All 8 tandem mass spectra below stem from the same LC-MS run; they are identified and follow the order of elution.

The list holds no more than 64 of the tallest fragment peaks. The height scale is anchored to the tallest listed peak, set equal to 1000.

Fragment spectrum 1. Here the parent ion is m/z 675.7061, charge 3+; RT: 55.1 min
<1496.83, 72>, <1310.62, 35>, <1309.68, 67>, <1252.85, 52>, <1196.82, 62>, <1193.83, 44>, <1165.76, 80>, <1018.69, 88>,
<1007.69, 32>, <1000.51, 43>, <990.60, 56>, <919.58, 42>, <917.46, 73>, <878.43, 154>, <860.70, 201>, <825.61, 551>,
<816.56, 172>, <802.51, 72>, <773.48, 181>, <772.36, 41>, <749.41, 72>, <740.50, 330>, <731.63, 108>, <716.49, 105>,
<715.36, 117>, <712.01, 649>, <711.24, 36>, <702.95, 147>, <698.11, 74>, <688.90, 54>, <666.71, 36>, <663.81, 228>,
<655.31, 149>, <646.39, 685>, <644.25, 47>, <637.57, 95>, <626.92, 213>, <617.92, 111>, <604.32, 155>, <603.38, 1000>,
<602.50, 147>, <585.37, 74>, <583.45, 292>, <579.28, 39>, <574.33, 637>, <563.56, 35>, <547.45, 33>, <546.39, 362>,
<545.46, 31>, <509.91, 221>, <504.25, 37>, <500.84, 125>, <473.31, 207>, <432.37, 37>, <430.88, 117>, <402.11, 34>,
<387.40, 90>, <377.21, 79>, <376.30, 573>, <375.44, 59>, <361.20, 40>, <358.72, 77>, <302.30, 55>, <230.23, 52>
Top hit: [+229.1629]-TANQASDTFSGIGK[+42.0106]K[+229.1629]
Match confidence: almost certain
Fragment assignments:
<1496.83, 72> ?, <1310.62, 35> ?, <1309.68, 67> b11, <1252.85, 52> ?, <1196.82, 62> ?, <1193.83, 44> ?, <1165.76, 80> ?, <1018.69, 88> ?,
<1007.69, 32> y7, <1000.51, 43> b8-H2O, <990.60, 56> ?, <919.58, 42> ?, <917.46, 73> b7, <878.43, 154> ?, <860.70, 201> y6, <825.61, 551> b14++,
<816.56, 172> b14-H2O++, <802.51, 72> b6, <773.48, 181> y5, <772.36, 41> ?, <749.41, 72> ?, <740.50, 330> b13++, <731.63, 108> b13-H2O++, <716.49, 105> y4,
<715.36, 117> b5, <712.01, 649> b12++, <711.24, 36> ?, <702.95, 147> b12-H2O++, <698.11, 74> ?, <688.90, 54> ?, <666.71, 36> ?, <663.81, 228> ?,
<655.31, 149> b11++, <646.39, 685> b11-H2O++, <644.25, 47> b4, <637.57, 95> ?, <626.92, 213> b10++, <617.92, 111> b10-H2O++, <604.32, 155> y3 isotope, <603.38, 1000> y3,
<602.50, 147> ?, <585.37, 74> y3-H2O, <583.45, 292> b9++, <579.28, 39> ?, <574.33, 637> b9-H2O++, <563.56, 35> ?, <547.45, 33> y2 isotope, <546.39, 362> y2,
<545.46, 31> ?, <509.91, 221> b8++, <504.25, 37> ?, <500.84, 125> b8-H2O++, <473.31, 207> ?, <432.37, 37> ?, <430.88, 117> y6++, <402.11, 34> ?,
<387.40, 90> y5++, <377.21, 79> y1 isotope, <376.30, 573> y1, <375.44, 59> ?, <361.20, 40> ?, <358.72, 77> ?, <302.30, 55> y3++, <230.23, 52> ?

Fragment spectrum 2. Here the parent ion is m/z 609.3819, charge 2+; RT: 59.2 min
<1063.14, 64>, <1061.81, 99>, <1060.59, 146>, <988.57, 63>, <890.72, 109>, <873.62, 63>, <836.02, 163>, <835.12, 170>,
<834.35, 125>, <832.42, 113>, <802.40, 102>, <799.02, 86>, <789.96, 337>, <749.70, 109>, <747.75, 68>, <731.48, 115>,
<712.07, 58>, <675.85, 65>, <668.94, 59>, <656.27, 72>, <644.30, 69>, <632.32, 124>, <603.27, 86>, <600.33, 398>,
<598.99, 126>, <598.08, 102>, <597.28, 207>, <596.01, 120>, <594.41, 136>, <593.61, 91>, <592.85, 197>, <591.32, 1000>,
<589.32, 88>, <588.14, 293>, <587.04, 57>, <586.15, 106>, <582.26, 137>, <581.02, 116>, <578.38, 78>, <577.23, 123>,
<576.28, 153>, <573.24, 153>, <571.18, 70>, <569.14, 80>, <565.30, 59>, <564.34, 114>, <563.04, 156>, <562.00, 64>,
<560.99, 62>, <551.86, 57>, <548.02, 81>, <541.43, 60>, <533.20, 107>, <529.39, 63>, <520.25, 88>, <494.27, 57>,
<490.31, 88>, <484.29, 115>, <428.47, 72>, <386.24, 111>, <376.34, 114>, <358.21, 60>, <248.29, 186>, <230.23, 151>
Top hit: [+229.1629]-GVFVVAAK[+42.0106]R
Match confidence: highly likely
Fragment assignments:
<1063.14, 64> ?, <1061.81, 99> ?, <1060.59, 146> ?, <988.57, 63> ?, <890.72, 109> ?, <873.62, 63> b7, <836.02, 163> ?, <835.12, 170> ?,
<834.35, 125> ?, <832.42, 113> y7, <802.40, 102> b6, <799.02, 86> ?, <789.96, 337> ?, <749.70, 109> ?, <747.75, 68> ?, <731.48, 115> b5,
<712.07, 58> ?, <675.85, 65> ?, <668.94, 59> ?, <656.27, 72> ?, <644.30, 69> ?, <632.32, 124> b4, <603.27, 86> ?, <600.33, 398> parent-H2O++,
<598.99, 126> ?, <598.08, 102> ?, <597.28, 207> ?, <596.01, 120> ?, <594.41, 136> ?, <593.61, 91> ?, <592.85, 197> ?, <591.32, 1000> ?,
<589.32, 88> ?, <588.14, 293> ?, <587.04, 57> ?, <586.15, 106> y5, <582.26, 137> ?, <581.02, 116> ?, <578.38, 78> ?, <577.23, 123> ?,
<576.28, 153> ?, <573.24, 153> ?, <571.18, 70> ?, <569.14, 80> ?, <565.30, 59> ?, <564.34, 114> ?, <563.04, 156> ?, <562.00, 64> ?,
<560.99, 62> ?, <551.86, 57> ?, <548.02, 81> ?, <541.43, 60> ?, <533.20, 107> b3, <529.39, 63> ?, <520.25, 88> ?, <494.27, 57> ?,
<490.31, 88> ?, <484.29, 115> ?, <428.47, 72> ?, <386.24, 111> b2, <376.34, 114> ?, <358.21, 60> a2, <248.29, 186> ?, <230.23, 151> ?

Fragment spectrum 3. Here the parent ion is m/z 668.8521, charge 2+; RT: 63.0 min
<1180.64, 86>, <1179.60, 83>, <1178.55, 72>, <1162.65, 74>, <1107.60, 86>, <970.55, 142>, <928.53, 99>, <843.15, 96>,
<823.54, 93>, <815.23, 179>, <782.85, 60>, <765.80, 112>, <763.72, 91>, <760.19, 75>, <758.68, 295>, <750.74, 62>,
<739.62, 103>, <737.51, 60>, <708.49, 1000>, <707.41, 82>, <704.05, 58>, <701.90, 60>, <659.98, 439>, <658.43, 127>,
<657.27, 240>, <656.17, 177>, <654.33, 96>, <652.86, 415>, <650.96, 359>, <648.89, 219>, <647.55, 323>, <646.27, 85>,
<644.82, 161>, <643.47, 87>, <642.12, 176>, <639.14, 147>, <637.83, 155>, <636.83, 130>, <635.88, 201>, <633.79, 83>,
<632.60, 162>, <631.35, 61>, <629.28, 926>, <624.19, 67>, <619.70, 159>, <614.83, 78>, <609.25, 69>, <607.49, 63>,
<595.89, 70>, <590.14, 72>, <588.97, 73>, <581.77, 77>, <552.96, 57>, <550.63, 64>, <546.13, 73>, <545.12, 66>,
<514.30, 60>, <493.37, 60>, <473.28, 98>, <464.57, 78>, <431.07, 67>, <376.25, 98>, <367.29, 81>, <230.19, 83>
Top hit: [+229.1629]-HFDWLYAR
Match confidence: almost certain
Fragment assignments:
<1180.64, 86> ?, <1179.60, 83> ?, <1178.55, 72> ?, <1162.65, 74> b7, <1107.60, 86> ?, <970.55, 142> y7, <928.53, 99> b5, <843.15, 96> ?,
<823.54, 93> y6, <815.23, 179> ?, <782.85, 60> ?, <765.80, 112> ?, <763.72, 91> ?, <760.19, 75> ?, <758.68, 295> ?, <750.74, 62> ?,
<739.62, 103> ?, <737.51, 60> ?, <708.49, 1000> y5, <707.41, 82> ?, <704.05, 58> ?, <701.90, 60> ?, <659.98, 439> parent-H2O++, <658.43, 127> ?,
<657.27, 240> ?, <656.17, 177> ?, <654.33, 96> ?, <652.86, 415> ?, <650.96, 359> ?, <648.89, 219> ?, <647.55, 323> ?, <646.27, 85> ?,
<644.82, 161> ?, <643.47, 87> ?, <642.12, 176> ?, <639.14, 147> ?, <637.83, 155> ?, <636.83, 130> ?, <635.88, 201> ?, <633.79, 83> ?,
<632.60, 162> ?, <631.35, 61> ?, <629.28, 926> b3, <624.19, 67> ?, <619.70, 159> ?, <614.83, 78> ?, <609.25, 69> ?, <607.49, 63> ?,
<595.89, 70> ?, <590.14, 72> ?, <588.97, 73> ?, <581.77, 77> ?, <552.96, 57> ?, <550.63, 64> ?, <546.13, 73> ?, <545.12, 66> ?,
<514.30, 60> b2, <493.37, 60> ?, <473.28, 98> ?, <464.57, 78> ?, <431.07, 67> ?, <376.25, 98> ?, <367.29, 81> b1, <230.19, 83> ?

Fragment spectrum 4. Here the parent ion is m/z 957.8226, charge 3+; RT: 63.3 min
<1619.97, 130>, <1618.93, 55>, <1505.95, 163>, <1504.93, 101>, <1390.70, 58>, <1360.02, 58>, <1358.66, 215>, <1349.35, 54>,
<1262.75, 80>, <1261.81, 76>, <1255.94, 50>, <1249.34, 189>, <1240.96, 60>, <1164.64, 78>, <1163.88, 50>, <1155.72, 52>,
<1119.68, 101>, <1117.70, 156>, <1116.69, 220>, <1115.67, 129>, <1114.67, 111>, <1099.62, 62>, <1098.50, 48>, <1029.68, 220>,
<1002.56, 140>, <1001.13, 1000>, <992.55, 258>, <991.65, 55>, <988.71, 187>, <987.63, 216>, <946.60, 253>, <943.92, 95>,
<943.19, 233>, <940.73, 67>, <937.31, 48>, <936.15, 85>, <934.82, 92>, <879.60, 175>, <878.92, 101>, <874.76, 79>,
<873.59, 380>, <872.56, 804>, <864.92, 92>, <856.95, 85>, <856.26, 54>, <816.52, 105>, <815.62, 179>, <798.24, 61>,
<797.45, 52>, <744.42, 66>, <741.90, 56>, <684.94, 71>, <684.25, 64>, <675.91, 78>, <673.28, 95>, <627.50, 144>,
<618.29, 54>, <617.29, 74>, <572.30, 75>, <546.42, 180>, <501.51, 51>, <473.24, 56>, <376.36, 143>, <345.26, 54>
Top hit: [+229.1629]-DQVTAQEIFQDNHEDGPTAK[+42.0106]K[+229.1629]
Match confidence: almost certain
Fragment assignments:
<1619.97, 130> ?, <1618.93, 55> b12, <1505.95, 163> ?, <1504.93, 101> b11, <1390.70, 58> ?, <1360.02, 58> ?, <1358.66, 215> ?, <1349.35, 54> ?,
<1262.75, 80> ?, <1261.81, 76> b9, <1255.94, 50> ?, <1249.34, 189> ?, <1240.96, 60> ?, <1164.64, 78> ?, <1163.88, 50> b19++, <1155.72, 52> ?,
<1119.68, 101> ?, <1117.70, 156> y8 isotope, <1116.69, 220> y8, <1115.67, 129> ?, <1114.67, 111> b8, <1099.62, 62> y8-NH3, <1098.50, 48> ?, <1029.68, 220> ?,
<1002.56, 140> ?, <1001.13, 1000> ?, <992.55, 258> ?, <991.65, 55> ?, <988.71, 187> ?, <987.63, 216> y7, <946.60, 253> ?, <943.92, 95> ?,
<943.19, 233> b14++, <940.73, 67> ?, <937.31, 48> ?, <936.15, 85> y14++, <934.82, 92> ?, <879.60, 175> y13++, <878.92, 101> ?, <874.76, 79> ?,
<873.59, 380> ?, <872.56, 804> y6 or b6, <864.92, 92> ?, <856.95, 85> ?, <856.26, 54> ?, <816.52, 105> y5 isotope, <815.62, 179> y5, <798.24, 61> ?,
<797.45, 52> ?, <744.42, 66> ?, <741.90, 56> y11++, <684.94, 71> ?, <684.25, 64> ?, <675.91, 78> ?, <673.28, 95> ?, <627.50, 144> y9++,
<618.29, 54> ?, <617.29, 74> ?, <572.30, 75> b3, <546.42, 180> y2, <501.51, 51> ?, <473.24, 56> b2, <376.36, 143> y1, <345.26, 54> b1

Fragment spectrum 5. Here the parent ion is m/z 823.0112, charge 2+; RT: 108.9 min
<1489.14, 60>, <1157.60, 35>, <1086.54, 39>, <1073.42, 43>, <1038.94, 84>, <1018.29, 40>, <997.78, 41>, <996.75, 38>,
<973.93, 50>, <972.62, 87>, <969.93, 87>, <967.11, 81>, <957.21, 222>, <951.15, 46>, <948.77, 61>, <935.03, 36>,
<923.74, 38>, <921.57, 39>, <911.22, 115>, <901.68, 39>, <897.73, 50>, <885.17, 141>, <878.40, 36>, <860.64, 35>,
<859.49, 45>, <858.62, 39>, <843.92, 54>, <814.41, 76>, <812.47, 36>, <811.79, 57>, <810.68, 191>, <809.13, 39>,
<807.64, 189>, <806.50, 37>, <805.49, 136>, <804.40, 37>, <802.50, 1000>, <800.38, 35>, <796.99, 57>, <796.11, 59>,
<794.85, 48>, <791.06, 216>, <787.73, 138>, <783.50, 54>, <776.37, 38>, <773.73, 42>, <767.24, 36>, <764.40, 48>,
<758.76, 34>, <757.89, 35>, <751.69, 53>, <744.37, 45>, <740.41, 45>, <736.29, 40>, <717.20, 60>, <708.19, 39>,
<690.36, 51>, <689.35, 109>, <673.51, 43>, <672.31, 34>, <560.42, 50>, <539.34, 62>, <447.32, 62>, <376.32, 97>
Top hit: [+229.1629]-C[+57.0215]IADLK[+42.0106]LLAK[+229.1629]
Match confidence: almost certain
Fragment assignments:
<1489.14, 60> ?, <1157.60, 35> ?, <1086.54, 39> ?, <1073.42, 43> ?, <1038.94, 84> ?, <1018.29, 40> ?, <997.78, 41> ?, <996.75, 38> ?,
<973.93, 50> ?, <972.62, 87> b6, <969.93, 87> ?, <967.11, 81> ?, <957.21, 222> ?, <951.15, 46> ?, <948.77, 61> ?, <935.03, 36> ?,
<923.74, 38> ?, <921.57, 39> ?, <911.22, 115> ?, <901.68, 39> ?, <897.73, 50> ?, <885.17, 141> ?, <878.40, 36> ?, <860.64, 35> ?,
<859.49, 45> ?, <858.62, 39> ?, <843.92, 54> ?, <814.41, 76> ?, <812.47, 36> ?, <811.79, 57> ?, <810.68, 191> ?, <809.13, 39> ?,
<807.64, 189> ?, <806.50, 37> ?, <805.49, 136> ?, <804.40, 37> ?, <802.50, 1000> b5, <800.38, 35> ?, <796.99, 57> ?, <796.11, 59> ?,
<794.85, 48> ?, <791.06, 216> ?, <787.73, 138> ?, <783.50, 54> ?, <776.37, 38> ?, <773.73, 42> ?, <767.24, 36> ?, <764.40, 48> ?,
<758.76, 34> ?, <757.89, 35> ?, <751.69, 53> ?, <744.37, 45> ?, <740.41, 45> ?, <736.29, 40> ?, <717.20, 60> ?, <708.19, 39> ?,
<690.36, 51> b4 isotope, <689.35, 109> b4, <673.51, 43> y4, <672.31, 34> ?, <560.42, 50> y3, <539.34, 62> ?, <447.32, 62> y2, <376.32, 97> y1

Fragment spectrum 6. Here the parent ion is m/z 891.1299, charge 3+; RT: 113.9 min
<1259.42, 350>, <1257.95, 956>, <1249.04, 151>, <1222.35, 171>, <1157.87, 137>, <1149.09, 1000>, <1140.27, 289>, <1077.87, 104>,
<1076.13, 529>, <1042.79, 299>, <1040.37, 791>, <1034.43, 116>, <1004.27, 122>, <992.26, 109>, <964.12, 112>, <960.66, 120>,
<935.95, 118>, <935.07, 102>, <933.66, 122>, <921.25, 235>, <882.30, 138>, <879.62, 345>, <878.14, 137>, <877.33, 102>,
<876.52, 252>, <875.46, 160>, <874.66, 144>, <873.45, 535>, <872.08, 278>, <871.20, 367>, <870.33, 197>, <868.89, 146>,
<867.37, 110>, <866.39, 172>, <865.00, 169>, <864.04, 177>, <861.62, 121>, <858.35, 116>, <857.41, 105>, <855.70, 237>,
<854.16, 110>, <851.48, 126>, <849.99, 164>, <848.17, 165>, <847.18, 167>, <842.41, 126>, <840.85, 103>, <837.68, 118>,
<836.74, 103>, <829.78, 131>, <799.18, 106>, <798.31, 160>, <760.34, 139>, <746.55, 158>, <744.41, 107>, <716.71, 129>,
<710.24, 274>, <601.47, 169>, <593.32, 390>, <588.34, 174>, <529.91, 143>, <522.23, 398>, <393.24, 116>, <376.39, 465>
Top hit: [+229.1629]-YEAPWTVYAMNWSVRPDK[+229.1629]
Match confidence: almost certain
Fragment assignments:
<1259.42, 350> ?, <1257.95, 956> ?, <1249.04, 151> ?, <1222.35, 171> ?, <1157.87, 137> ?, <1149.09, 1000> ?, <1140.27, 289> ?, <1077.87, 104> ?,
<1076.13, 529> ?, <1042.79, 299> b15++, <1040.37, 791> y15++, <1034.43, 116> ?, <1004.27, 122> ?, <992.26, 109> ?, <964.12, 112> ?, <960.66, 120> ?,
<935.95, 118> ?, <935.07, 102> ?, <933.66, 122> ?, <921.25, 235> ?, <882.30, 138> ?, <879.62, 345> ?, <878.14, 137> ?, <877.33, 102> b5 isotope,
<876.52, 252> b5, <875.46, 160> ?, <874.66, 144> ?, <873.45, 535> ?, <872.08, 278> ?, <871.20, 367> b12++, <870.33, 197> ?, <868.89, 146> ?,
<867.37, 110> ?, <866.39, 172> ?, <865.00, 169> ?, <864.04, 177> ?, <861.62, 121> ?, <858.35, 116> b5-H2O, <857.41, 105> ?, <855.70, 237> ?,
<854.16, 110> ?, <851.48, 126> ?, <849.99, 164> ?, <848.17, 165> ?, <847.18, 167> ?, <842.41, 126> ?, <840.85, 103> ?, <837.68, 118> ?,
<836.74, 103> ?, <829.78, 131> ?, <799.18, 106> ?, <798.31, 160> y11++, <760.34, 139> ?, <746.55, 158> ?, <744.41, 107> y4, <716.71, 129> ?,
<710.24, 274> ?, <601.47, 169> ?, <593.32, 390> b3, <588.34, 174> y3, <529.91, 143> ?, <522.23, 398> b2, <393.24, 116> b1, <376.39, 465> y1

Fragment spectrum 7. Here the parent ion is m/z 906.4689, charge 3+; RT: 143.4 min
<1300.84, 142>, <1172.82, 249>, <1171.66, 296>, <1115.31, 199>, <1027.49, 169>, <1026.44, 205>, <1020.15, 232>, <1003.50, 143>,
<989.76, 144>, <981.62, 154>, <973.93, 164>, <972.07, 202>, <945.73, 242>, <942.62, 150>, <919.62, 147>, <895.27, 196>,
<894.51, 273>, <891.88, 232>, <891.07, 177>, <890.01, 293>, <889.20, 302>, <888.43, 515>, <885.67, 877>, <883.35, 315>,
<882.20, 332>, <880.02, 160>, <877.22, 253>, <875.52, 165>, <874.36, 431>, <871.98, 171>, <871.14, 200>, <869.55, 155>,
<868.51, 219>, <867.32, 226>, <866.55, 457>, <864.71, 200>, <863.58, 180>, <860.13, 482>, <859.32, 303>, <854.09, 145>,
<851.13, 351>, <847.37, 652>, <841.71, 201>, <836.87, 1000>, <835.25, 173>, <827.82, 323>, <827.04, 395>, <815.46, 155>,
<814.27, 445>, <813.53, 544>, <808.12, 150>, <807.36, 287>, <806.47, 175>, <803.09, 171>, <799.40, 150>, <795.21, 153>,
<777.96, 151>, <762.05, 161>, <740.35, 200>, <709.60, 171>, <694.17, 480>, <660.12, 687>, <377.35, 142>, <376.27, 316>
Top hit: [+229.1629]-LALNVMADNFVFDGSSLPADVHR
Match confidence: highly likely
Fragment assignments:
<1300.84, 142> ?, <1172.82, 249> b9 isotope, <1171.66, 296> b9, <1115.31, 199> ?, <1027.49, 169> ?, <1026.44, 205> ?, <1020.15, 232> ?, <1003.50, 143> b17-H2O++,
<989.76, 144> y18++, <981.62, 154> y9, <973.93, 164> ?, <972.07, 202> ?, <945.73, 242> ?, <942.62, 150> b7, <919.62, 147> ?, <895.27, 196> ?,
<894.51, 273> y8, <891.88, 232> ?, <891.07, 177> ?, <890.01, 293> ?, <889.20, 302> ?, <888.43, 515> y16++, <885.67, 877> ?, <883.35, 315> ?,
<882.20, 332> ?, <880.02, 160> ?, <877.22, 253> ?, <875.52, 165> ?, <874.36, 431> ?, <871.98, 171> ?, <871.14, 200> ?, <869.55, 155> ?,
<868.51, 219> ?, <867.32, 226> ?, <866.55, 457> ?, <864.71, 200> ?, <863.58, 180> ?, <860.13, 482> b14-H2O++, <859.32, 303> ?, <854.09, 145> ?,
<851.13, 351> ?, <847.37, 652> ?, <841.71, 201> ?, <836.87, 1000> ?, <835.25, 173> ?, <827.82, 323> ?, <827.04, 395> ?, <815.46, 155> ?,
<814.27, 445> ?, <813.53, 544> ?, <808.12, 150> ?, <807.36, 287> y7, <806.47, 175> ?, <803.09, 171> ?, <799.40, 150> ?, <795.21, 153> ?,
<777.96, 151> ?, <762.05, 161> ?, <740.35, 200> b5, <709.60, 171> b11++, <694.17, 480> y6, <660.12, 687> y18+++ or b10++, <377.35, 142> ?, <376.27, 316> ?

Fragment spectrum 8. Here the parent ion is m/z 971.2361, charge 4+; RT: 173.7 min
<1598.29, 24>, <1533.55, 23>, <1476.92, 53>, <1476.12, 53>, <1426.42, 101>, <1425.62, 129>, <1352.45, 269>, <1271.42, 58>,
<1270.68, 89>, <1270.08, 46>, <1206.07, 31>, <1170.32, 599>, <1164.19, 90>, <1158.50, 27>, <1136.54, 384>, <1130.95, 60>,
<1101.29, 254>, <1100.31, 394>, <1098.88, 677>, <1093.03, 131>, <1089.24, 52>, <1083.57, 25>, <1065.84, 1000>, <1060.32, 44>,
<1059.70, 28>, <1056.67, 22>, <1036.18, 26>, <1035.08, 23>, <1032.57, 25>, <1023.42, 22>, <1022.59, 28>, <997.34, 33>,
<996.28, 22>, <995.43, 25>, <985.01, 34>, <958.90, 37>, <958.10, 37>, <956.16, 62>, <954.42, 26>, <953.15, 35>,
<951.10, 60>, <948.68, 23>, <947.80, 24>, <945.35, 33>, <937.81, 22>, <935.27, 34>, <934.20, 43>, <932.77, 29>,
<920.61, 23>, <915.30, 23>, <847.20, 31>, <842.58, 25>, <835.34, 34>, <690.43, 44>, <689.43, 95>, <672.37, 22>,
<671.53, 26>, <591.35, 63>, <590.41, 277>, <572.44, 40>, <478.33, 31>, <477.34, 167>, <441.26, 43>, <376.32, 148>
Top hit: [+229.1629]-FSDAGQPMSFVLEFHFEPNEYFTNEVLTK[+229.1629]
Match confidence: highly likely
Fragment assignments:
<1598.29, 24> ?, <1533.55, 23> ?, <1476.92, 53> ?, <1476.12, 53> ?, <1426.42, 101> ?, <1425.62, 129> b22++, <1352.45, 269> ?, <1271.42, 58> ?,
<1270.68, 89> ?, <1270.08, 46> b20++, <1206.07, 31> ?, <1170.32, 599> ?, <1164.19, 90> ?, <1158.50, 27> ?, <1136.54, 384> ?, <1130.95, 60> ?,
<1101.29, 254> ?, <1100.31, 394> b17++, <1098.88, 677> ?, <1093.03, 131> ?, <1089.24, 52> ?, <1083.57, 25> ?, <1065.84, 1000> ?, <1060.32, 44> ?,
<1059.70, 28> ?, <1056.67, 22> ?, <1036.18, 26> ?, <1035.08, 23> ?, <1032.57, 25> ?, <1023.42, 22> ?, <1022.59, 28> ?, <997.34, 33> ?,
<996.28, 22> ?, <995.43, 25> ?, <985.01, 34> ?, <958.90, 37> ?, <958.10, 37> ?, <956.16, 62> ?, <954.42, 26> ?, <953.15, 35> ?,
<951.10, 60> ?, <948.68, 23> ?, <947.80, 24> ?, <945.35, 33> ?, <937.81, 22> ?, <935.27, 34> ?, <934.20, 43> ?, <932.77, 29> ?,
<920.61, 23> ?, <915.30, 23> ?, <847.20, 31> ?, <842.58, 25> y12++, <835.34, 34> b6, <690.43, 44> y4 isotope, <689.43, 95> y4, <672.37, 22> ?,
<671.53, 26> y4-H2O, <591.35, 63> y3 isotope, <590.41, 277> y3, <572.44, 40> y3-H2O, <478.33, 31> y2 isotope, <477.34, 167> y2, <441.26, 43> ?, <376.32, 148> y1

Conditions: The sample originates from Homo sapiens. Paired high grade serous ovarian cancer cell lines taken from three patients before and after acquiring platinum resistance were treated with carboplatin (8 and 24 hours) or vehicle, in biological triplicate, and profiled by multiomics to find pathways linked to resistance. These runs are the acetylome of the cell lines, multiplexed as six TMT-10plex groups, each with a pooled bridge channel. enzyme=trypsin. Fragmentation by CID; spectra measured on Orbitrap Fusion. Low-resolution MS/MS; allow 0.5 m/z on fragment masses.